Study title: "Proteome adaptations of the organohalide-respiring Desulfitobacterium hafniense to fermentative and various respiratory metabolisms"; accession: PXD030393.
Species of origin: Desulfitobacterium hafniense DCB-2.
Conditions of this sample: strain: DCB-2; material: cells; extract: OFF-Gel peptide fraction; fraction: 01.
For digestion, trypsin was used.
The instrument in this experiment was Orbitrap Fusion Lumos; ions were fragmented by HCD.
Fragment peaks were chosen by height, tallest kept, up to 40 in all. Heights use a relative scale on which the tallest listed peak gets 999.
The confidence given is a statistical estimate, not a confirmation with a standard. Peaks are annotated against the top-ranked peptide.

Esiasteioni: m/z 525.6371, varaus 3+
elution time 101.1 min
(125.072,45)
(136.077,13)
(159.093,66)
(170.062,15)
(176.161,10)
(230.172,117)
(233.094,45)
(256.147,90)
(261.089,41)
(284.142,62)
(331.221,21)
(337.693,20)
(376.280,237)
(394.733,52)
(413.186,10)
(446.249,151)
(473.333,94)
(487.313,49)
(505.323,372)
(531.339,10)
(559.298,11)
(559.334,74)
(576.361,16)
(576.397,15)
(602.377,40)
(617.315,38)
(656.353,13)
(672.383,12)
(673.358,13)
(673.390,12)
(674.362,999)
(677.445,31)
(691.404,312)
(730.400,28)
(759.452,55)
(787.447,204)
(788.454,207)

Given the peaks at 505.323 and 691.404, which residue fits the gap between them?
The spacing comes out at 186.081. That corresponds to tryptophan (W), residue mass 186.079.

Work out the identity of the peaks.
376.280 → y1 +K[TMT6plex]
505.323 → y2 +E
691.404 → y3 +W
788.454 → y4 +P
394.733 → y4^2
331.221 → b1 +[TMT6plex]-T
446.249 → b2 +D
559.334 → b3 +L
674.362 → b4 +D
787.447 → b5 +L
487.313 → y2-18
673.390 → y3-18
337.693 → y3-17^2
656.353 → b4-18
531.339 → a3
759.452 → a5
256.147 → PW-28 internal
284.142 → PW internal
413.186 → PWE internal
159.093 → immonium W
230.172 → intact tag

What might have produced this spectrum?
[TMT6plex]-TDLDLPWEK[TMT6plex]
Confidence: high
Lower-ranked matches: none

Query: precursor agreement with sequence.
theoretical_mz=525.6325; error=+8.7 ppm.

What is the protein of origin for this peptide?
S-adenosylmethionine synthase (metK, B8FSB9), residues 375 to 383.